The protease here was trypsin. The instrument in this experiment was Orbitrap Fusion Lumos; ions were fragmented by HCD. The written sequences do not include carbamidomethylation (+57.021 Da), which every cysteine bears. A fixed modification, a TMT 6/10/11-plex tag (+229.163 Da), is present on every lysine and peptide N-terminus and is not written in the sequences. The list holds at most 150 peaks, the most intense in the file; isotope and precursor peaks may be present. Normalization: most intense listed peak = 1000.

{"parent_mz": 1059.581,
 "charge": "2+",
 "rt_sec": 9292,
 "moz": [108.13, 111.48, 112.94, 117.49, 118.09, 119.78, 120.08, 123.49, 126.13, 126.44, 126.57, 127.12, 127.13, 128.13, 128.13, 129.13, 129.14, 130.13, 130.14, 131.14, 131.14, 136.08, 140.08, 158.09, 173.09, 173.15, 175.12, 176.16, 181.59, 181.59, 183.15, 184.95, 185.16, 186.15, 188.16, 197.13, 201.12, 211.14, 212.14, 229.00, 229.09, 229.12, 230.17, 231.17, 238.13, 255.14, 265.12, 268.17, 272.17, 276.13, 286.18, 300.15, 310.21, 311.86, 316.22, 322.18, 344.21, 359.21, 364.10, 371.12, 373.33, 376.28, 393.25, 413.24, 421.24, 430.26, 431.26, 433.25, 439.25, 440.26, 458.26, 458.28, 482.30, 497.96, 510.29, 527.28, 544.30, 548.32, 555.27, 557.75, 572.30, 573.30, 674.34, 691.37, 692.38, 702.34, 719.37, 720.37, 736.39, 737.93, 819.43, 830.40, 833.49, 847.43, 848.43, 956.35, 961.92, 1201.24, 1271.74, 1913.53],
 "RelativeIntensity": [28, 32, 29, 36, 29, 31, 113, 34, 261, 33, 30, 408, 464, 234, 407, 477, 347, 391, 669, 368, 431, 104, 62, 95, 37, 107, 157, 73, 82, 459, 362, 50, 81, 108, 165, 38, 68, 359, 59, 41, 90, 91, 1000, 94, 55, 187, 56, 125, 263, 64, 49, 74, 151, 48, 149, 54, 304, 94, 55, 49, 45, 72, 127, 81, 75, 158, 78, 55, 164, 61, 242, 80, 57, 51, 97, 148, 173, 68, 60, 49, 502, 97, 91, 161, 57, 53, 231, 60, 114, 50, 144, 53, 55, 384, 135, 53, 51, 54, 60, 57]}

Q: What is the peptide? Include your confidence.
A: NNNFQPLVEALTYIPR
ID confidence: 99%
Lower-ranked matches: none found

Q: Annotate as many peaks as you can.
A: 175.12 (y1+), 272.17 (y2+), 548.32 (y4+), 833.49 (y7+), 1271.74 (y11+), 344.21 (b1+), 458.26 (b2+), 572.30 (b3+), 719.37 (b4+), 847.43 (b5+), 158.09 (y1-NH3+), 255.14 (y2-NH3+), 555.27 (b3-NH3+), 702.34 (b4-NH3+), 830.40 (b5-NH3+), 316.22 (a1+), 430.26 (a2+), 544.30 (a3+), 691.37 (a4+), 819.43 (a5+), 268.17 (int(ALT-H2O)), 286.18 (int(ALT)), 300.15 (int(VEA)), 310.21 (int(PLV)), 439.25 (int(PLVE)), 510.29 (int(PLVEA)), 120.08 (imm(F)), 136.08 (imm(Y)), 230.17 (intact tag), 126.13 (tag reporter), 127.12 (tag reporter), 127.13 (tag reporter), 128.13 (tag reporter), 128.13 (tag reporter), 129.13 (tag reporter), 129.14 (tag reporter), 130.13 (tag reporter), 130.14 (tag reporter), 131.14 (tag reporter), 131.14 (tag reporter), 231.17 (intact tag M+1), 431.26 (a2+ M+1), 440.26 (int(PLVE) M+1), 573.30 (b3+ M+1), 692.38 (a4+ M+1), 720.37 (b4+ M+1), 848.43 (b5+ M+1)

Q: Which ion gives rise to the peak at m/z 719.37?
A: That's b4+ at m/z 719.37, in other words the first 4 residues (NNNF), charge 1+.

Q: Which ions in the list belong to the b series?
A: b1, b2, b3, b4 and b5.

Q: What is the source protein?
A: Carbonic anhydrase 4 (CA4, A0A8D1G474), residues 256 to 271 (other genes whose proteins hold it: 1).